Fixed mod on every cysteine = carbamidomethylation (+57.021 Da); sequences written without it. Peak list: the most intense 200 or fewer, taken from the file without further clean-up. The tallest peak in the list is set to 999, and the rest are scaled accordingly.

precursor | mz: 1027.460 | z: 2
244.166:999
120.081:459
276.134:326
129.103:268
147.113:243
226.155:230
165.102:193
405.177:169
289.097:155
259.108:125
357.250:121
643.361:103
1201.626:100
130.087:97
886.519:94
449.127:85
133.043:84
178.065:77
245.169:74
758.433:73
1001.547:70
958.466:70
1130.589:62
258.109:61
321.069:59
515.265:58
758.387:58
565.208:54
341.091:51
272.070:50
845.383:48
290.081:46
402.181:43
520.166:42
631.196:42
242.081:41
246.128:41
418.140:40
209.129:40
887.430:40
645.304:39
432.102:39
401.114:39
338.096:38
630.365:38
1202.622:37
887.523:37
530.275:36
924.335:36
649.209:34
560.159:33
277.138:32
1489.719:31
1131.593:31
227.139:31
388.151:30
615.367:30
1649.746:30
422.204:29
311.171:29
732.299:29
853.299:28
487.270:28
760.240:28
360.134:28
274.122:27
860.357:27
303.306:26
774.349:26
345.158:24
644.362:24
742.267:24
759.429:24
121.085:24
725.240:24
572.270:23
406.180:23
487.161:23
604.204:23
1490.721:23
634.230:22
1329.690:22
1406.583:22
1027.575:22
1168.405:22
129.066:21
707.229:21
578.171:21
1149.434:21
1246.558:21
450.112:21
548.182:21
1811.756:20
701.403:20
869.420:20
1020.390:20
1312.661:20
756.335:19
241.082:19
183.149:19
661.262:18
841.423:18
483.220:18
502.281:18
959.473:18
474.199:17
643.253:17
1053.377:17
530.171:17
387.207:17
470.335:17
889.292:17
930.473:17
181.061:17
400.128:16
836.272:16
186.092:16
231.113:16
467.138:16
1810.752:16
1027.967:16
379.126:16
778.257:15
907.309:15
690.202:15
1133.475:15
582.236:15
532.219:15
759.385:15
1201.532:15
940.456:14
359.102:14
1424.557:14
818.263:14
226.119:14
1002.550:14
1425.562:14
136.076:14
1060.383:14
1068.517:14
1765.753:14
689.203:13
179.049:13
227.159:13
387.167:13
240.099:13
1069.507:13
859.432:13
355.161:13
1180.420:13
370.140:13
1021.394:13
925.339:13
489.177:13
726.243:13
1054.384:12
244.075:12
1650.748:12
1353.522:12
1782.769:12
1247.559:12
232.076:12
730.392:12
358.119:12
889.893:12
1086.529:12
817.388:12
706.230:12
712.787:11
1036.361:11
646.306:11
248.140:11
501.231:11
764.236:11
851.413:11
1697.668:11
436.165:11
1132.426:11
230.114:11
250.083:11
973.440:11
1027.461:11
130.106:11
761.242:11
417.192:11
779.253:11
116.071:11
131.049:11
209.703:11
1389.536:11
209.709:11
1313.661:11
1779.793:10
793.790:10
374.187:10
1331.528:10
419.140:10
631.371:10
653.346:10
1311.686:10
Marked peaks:
imm. F: 120.08
imm. F M+1: 121.09
GA internal: 129.07
y1-H2O: 129.10
y1-NH3: 130.09
y1-H2O M+1: 130.11
imm. C(cam): 133.04
y1: 147.11
y2-H2O: 226.16
y2-NH3: 227.14
y2-H2O M+1: 227.16
QE-CO internal: 230.11
AC internal: 232.08
QE-H2O internal: 240.10
y2: 244.17
y2 M+1: 245.17
CL-CO internal: 246.13
a2: 248.14
QE internal: 258.11
b2-NH3: 259.11
EC-H2O internal: 272.07
CL internal: 274.12
b2: 276.13
b2 M+1: 277.14
CQ internal: 289.10
EC internal: 290.08
CC internal: 321.07
ACL internal: 345.16
y3: 357.25
CQA internal: 360.13
b3-H2O: 387.17
CLL internal: 387.21
b3-NH3: 388.15
QEC-H2O internal: 400.13
GACL internal: 402.18
b3: 405.18
b3 M+1: 406.18
KGAC internal: 417.19
QEC internal: 418.14
QEC internal M+1: 419.14
ECC-H2O internal: 432.10
CCQ internal: 449.13
ECC internal: 450.11
y4: 470.34
CQAE internal: 489.18
CCQA internal: 520.17
b4-NH3: 548.18
b4: 565.21
QECC internal: 578.17
y5: 630.37
y5 M+1: 631.37
y6: 701.40
b5-H2O: 707.23
b12(2+): 712.79
b5: 725.24
b5 M+1: 726.24
b6-NH3: 836.27
b6: 853.30
y8: 886.52
y8 M+1: 887.52
y15(2+): 889.89
b7-NH3: 907.31
b7: 924.34
b7 M+1: 925.34
y9: 1001.55
y9 M+1: 1002.55
prec(2+): 1027.46
prec(2+) M+1: 1027.97
b8: 1053.38
b8 M+1: 1054.38
y10: 1130.59
y10 M+1: 1131.59
b9: 1168.41
y11: 1201.63
y11 M+1: 1202.62
y12-H2O: 1311.69
y12-NH3: 1312.66
y12-NH3 M+1: 1313.66
y12: 1329.69
b11: 1353.52
b12: 1424.56
b12 M+1: 1425.56
y13: 1489.72
y13 M+1: 1490.72
y14: 1649.75
y14 M+1: 1650.75
b14: 1697.67
a15: 1782.77
b15: 1810.75
b15 M+1: 1811.76
Rank 1: FQECCQAEDKGACLLPK [near certain, 99%]
Mods: only the fixed ones | Calculated mass: 2052.9067 Da | Explained intensity: 68% | Bond coverage: 14 of 16 | Protein match: Albumin (ALB, P02769) | Residues: 188-204 | Organism: Bos taurus | Observed mass: 2052.905 Da

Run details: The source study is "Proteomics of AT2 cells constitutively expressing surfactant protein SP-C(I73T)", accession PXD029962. Sampled organism(s): Mus musculus. Conditions of this sample: strain: C57BL/6J; material: isolated lung alveolar type 2 cells; genotype: Sftpc I73T knock-in with Emc3 deletion in AT2 cells (I73T/CreERT;Emc3 flox/flox). Cleaved with trypsin. Instrument: Q Exactive HF (fragmentation by HCD).